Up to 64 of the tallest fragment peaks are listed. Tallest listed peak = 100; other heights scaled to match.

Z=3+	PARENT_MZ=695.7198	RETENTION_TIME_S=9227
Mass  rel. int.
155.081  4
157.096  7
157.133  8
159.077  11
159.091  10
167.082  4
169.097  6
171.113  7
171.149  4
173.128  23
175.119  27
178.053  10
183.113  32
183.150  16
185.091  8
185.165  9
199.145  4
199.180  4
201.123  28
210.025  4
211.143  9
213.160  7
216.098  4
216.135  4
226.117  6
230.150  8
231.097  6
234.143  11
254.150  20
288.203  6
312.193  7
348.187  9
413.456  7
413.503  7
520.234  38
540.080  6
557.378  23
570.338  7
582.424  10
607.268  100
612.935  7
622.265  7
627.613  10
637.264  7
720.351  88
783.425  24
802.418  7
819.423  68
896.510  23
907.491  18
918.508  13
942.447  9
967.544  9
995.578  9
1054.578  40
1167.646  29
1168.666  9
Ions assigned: 234.143 y2 +SK, 348.187 y3 +N, 520.234 y5 +GD, 607.268 y6 +S, 720.351 y7 +L, 819.423 y8 +V, 802.418 y15^2, 907.491 y17^2 +PL, 201.123 b2 +IS, 1054.578 b10, 1167.646 b11 +I, 216.135 y2-H2O, 183.113 b2-H2O, 254.150 b3-H2O, 173.128 a2, 159.077 SA internal, 169.097 AP internal, 171.149 VV-CO internal, 183.150 PL-CO internal, 185.165 IV-CO internal, 199.145 VV internal, 211.143 PL internal, 213.160 IV internal, 230.150 TK internal, 312.193 PLT internal
ID: ISAPLTKVDEIVVLSGDNSK (prob. 99%)
Modifications: none | Formula: C91H157N23O32 | Precursor mass error: +0.5 ppm | Explained intensity: 67% | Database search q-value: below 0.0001 | Residues whose order the peaks leave open: I1-S2, P4-L5, T6-E10, G16-D17, S19-K20

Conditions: The sample analysed here came from Mus musculus. Sample conditions: strain: conditionally immortalized mouse podocyte line; material: differentiated podocytes (cultured cells); treatment: dasatinib; dose: 2 µM; time: 1 h treatment; extract: phosphotyrosine immunoprecipitation, in-gel trypsin digest. The proteins were cleaved with trypsin. The experiment used Q Exactive as its mass spectrometer.